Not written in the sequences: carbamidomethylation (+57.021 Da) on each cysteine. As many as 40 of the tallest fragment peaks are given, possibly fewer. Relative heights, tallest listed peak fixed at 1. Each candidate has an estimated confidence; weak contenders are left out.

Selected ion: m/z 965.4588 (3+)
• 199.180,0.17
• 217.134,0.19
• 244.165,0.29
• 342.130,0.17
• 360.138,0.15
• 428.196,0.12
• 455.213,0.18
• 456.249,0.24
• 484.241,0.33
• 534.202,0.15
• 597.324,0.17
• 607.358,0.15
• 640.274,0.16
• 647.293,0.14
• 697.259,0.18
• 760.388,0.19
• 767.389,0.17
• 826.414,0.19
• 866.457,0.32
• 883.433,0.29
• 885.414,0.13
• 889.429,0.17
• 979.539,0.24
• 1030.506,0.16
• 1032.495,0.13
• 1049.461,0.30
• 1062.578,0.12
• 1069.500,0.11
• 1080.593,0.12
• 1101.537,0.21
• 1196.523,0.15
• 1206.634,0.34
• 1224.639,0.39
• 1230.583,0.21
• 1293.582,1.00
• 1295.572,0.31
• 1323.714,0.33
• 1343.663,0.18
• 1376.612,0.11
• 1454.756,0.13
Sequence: IISGVHCVLTSGVMM(+15.99)PFCEYISSYK - probable or IISGVHCVLTSGVM(+15.99)MPFCEYISSYK - outside chance
Positional isomers that this scan does not fully resolve.
Modified residues: oxidation on M15 | Precursor error: +0.8 ppm | Matched intensity: 59% | Protein match: Inactive ribonuclease-like protein 9 (JEQ12_017984, A0A836D054) | Protein's organism: Ovis aries | Residues whose order the peaks leave open: I1-H6, S11-G12, S22-K25
Fragment assignments for the leading candidate:
  484.24 y4
  597.32 y5
  760.39 y6
  889.43 y7
  1049.46 y8
  1196.52 y9
  1293.58 y10
  647.29 y10++
  607.36 b6
  767.39 b7
  866.46 b8
  979.54 b9
  1080.59 b10
  1224.64 b12
  1323.71 b13
  1454.76 b14
  1376.61 y11-CH4SO
  1062.58 b10-H2O
  1206.63 b12-H2O
  199.18 a2
  534.20 PFCE internal

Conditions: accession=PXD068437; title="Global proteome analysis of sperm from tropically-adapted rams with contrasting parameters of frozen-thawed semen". Organism of origin: Ovis aries. Sample details: strain: hair sheep. Proteolysis: trypsin. The instrument was Q Exactive Plus.